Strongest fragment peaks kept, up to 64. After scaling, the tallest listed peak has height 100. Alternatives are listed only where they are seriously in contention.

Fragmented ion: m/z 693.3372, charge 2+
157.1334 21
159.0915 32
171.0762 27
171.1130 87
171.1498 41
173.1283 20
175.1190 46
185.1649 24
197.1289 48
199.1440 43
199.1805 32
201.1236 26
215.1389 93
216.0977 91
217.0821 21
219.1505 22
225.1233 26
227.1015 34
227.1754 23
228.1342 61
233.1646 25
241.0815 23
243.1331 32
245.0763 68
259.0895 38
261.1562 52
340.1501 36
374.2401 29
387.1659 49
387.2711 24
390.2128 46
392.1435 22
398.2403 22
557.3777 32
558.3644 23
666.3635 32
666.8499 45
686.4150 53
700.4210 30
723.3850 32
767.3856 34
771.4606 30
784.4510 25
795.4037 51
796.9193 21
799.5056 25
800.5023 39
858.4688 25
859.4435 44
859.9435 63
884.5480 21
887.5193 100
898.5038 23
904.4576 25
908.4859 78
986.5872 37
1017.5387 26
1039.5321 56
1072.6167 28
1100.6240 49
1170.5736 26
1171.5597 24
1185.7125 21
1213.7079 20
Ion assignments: y3 +GWK at 390.2128, y5 +YI at 666.3635, y6 +E at 795.4037, y7 +L at 908.4859, y8 +M at 1039.5321, y9 +M at 1170.5736, b3 +SGA at 216.0977, imm(W) at 159.0915
Best hit: SGAMMLEYIGWK
Posterior probability: 0.90
Modifications: none
Calculated monoisotopic mass: 1384.6519 Da
Precursor error: +5.7 ppm
Matched intensity: 17%
Bond coverage: 6 of 11
Organism: Aquifex aeolicus
Order not fixed by the main ion series: S1-A3, Y8-I9, G10-K12

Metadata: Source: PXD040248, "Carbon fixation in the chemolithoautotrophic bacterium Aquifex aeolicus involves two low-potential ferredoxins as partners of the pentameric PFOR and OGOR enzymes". This one is from Aquifex aeolicus. Experimental condition: strain: VF5; material: cells; medium: SME mineral medium with thiosulfate under H2/CO2; time: late exponential phase; extract: total protein extract (5% SDS), S-Trap digestion. The peptides come from proteins digested with trypsin. The measurements used Q Exactive as the mass spectrometer and HCD for fragmentation.